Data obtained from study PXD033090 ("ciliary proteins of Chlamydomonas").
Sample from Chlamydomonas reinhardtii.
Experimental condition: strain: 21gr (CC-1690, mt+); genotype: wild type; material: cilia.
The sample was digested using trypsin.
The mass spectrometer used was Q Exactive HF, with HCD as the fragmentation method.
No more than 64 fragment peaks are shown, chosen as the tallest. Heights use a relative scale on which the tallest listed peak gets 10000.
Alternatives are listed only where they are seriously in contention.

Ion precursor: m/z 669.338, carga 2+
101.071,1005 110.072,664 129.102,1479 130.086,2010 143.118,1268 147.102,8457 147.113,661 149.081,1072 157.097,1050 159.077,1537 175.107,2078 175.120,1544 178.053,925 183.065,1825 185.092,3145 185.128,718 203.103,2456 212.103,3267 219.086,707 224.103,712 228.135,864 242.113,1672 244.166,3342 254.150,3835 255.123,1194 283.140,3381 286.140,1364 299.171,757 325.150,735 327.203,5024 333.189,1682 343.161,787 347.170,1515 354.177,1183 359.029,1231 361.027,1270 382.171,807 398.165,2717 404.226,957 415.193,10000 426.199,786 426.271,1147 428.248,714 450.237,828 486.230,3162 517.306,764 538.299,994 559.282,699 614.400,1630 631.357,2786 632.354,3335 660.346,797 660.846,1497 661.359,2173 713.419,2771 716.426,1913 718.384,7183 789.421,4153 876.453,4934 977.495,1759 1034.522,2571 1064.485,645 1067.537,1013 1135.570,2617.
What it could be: {"TTTGTSAGGSLAASR": "99%"}
Mods: none
Elemental formula: C52H92N18O23
Calculated monoisotopic mass: 1336.6583 Da
Intensity explained: 31%
Backbone bonds with an ion: 11 of 14
Protein match: Uncharacterized protein (CHLRE_02g091900v5, A0A2K3E1D8)
Species: Chlamydomonas reinhardtii
Measured neutral mass: 1336.661 Da
Order not fixed by the main ion series: G9-S10, A13-S14
Peaks accounted for:
mz,ion
175.107,a2
175.120,y1
185.092,b2-18
203.103,b2
286.140,b3-18
333.189,y3
343.161,b4-18
404.226,y4
517.306,y5
559.282,y13-18^2
661.359,y7
718.384,y8
789.421,y9
876.453,y10
977.495,y11
1034.522,y12
1135.570,y13